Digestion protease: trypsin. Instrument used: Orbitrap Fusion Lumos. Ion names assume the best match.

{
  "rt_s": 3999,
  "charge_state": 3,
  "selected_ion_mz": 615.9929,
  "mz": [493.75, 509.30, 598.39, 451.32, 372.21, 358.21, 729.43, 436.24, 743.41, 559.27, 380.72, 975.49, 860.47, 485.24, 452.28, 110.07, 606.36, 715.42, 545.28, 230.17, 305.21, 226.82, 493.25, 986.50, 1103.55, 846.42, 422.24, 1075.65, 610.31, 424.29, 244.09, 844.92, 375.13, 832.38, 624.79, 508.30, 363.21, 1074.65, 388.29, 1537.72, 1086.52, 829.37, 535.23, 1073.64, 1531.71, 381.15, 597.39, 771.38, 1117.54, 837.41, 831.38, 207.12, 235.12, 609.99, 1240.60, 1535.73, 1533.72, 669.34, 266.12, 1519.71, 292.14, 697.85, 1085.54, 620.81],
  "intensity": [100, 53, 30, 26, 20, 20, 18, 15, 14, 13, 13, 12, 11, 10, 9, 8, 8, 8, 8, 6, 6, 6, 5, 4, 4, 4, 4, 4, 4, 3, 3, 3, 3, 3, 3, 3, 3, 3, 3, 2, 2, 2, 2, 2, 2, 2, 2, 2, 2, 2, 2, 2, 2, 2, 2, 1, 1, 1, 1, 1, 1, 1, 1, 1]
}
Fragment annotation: 110.07 is H immonium | 207.12 is int PH-CO | 235.12 is int PH | 244.09 is int QD | 266.12 is int HQ | 292.14 is int GPH | 305.21 is whole tag | 363.21 is b(4)-H2O²⁺ | 372.21 is b(4)²⁺ | 375.13 is int QDM | 381.15 is int HQD | 424.29 is a(1) | 436.24 is b(5)²⁺ | 451.32 is y(1) | 452.28 is b(1) | 485.24 is b(6)-NH3²⁺ | 493.75 is b(6)²⁺ | 509.30 is b(2) | 559.27 is b(7)²⁺ | 598.39 is y(2) | 606.36 is b(3) | 609.99 is precursor-H2O³⁺ | 610.31 is precursor-NH3³⁺ | 620.81 is y(7)²⁺ | 624.79 is b(8)²⁺ | 669.34 is y(8)²⁺ | 697.85 is y(9)²⁺ | 715.42 is a(4) | 729.43 is y(3) | 743.41 is b(4) | 860.47 is y(4) | 975.49 is y(5) | 986.50 is b(6) | 1085.54 is y(6)-H2O | 1086.52 is y(6)-NH3 | 1103.55 is y(6) | 1117.54 is b(7)
Top candidate: [+304.2071]-FGPHQDMMFK[+304.2071]
Certainty: 99%
Modifications: a TMTpro tag on the N-terminus and a TMTpro tag on K10 | Error: +0.3 ppm | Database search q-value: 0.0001 | Neutral mass: 1844.957 Da